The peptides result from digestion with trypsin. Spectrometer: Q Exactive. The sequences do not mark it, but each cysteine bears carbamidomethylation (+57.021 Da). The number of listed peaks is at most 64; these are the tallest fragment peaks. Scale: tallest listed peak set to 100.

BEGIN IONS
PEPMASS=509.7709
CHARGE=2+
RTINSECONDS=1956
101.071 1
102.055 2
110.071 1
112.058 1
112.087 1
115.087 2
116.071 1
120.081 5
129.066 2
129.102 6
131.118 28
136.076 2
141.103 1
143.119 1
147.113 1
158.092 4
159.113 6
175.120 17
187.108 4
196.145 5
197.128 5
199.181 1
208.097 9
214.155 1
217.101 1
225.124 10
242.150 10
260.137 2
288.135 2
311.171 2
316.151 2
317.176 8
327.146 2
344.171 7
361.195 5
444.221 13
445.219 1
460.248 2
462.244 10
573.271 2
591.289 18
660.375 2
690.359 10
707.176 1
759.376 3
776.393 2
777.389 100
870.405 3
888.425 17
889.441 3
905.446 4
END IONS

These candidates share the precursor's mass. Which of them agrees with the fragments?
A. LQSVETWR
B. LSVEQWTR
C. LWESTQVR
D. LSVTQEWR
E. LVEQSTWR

Selected: A, LQSVETWR. Matches (b and y ions) = 8 for A, 3 for B, 2 for C, 3 for D and 4 for E.

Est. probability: 0.99
Fragment ions:
777.389 y6
591.289 y4
888.425 y7-NH3
175.120 y1
444.221 y7-H2O^2
690.359 y5
242.150 b2
225.124 b2-NH3
462.244 y3
344.171 y2-NH3
159.113 internal SV-CO
361.195 y2
905.446 y7
158.092 y1-NH3
187.108 internal SV
759.376 y6-H2O
311.171 b3-H2O
316.151 internal SVE
573.271 y4-H2O
102.055 immonium E
260.137 internal TW-CO
288.135 internal TW
112.087 immonium R-NH3
214.155 a2
101.071 immonium Q
445.219 y3-NH3